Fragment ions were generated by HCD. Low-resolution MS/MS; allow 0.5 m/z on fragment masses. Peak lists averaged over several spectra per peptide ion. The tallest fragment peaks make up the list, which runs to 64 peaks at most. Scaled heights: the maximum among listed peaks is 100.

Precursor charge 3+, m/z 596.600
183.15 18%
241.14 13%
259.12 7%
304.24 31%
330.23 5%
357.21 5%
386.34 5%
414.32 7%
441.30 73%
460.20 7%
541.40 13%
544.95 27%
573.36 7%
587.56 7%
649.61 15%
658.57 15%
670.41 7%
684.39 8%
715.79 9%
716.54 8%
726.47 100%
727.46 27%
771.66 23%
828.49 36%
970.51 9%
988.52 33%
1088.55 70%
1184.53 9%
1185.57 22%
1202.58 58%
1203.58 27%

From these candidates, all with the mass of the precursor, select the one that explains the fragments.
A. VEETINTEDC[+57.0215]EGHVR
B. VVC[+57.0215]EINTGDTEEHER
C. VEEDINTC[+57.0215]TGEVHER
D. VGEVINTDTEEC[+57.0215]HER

Candidate C: VEEDINTC[+57.0215]TGEVHER. Series b and y, matched ions: 1 for A, 4 for B, 9 for C and 3 for D.

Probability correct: 0.99
Fragment annotation: y6 726.47 | y3 441.30 | y9 1088.55 | y10 1202.58 | y2 304.24 | y6 isotope 727.46 | y10 isotope 1203.58 | y9++ 544.95 | y13-H2O++ 771.66 | y10-NH3 1185.57 | y11-H2O++ 649.61 | y11++ 658.57 | y8-NH3 970.51 | y10-H2O 1184.53 | y12++ 715.79 | y7++ 414.32 | a3 330.23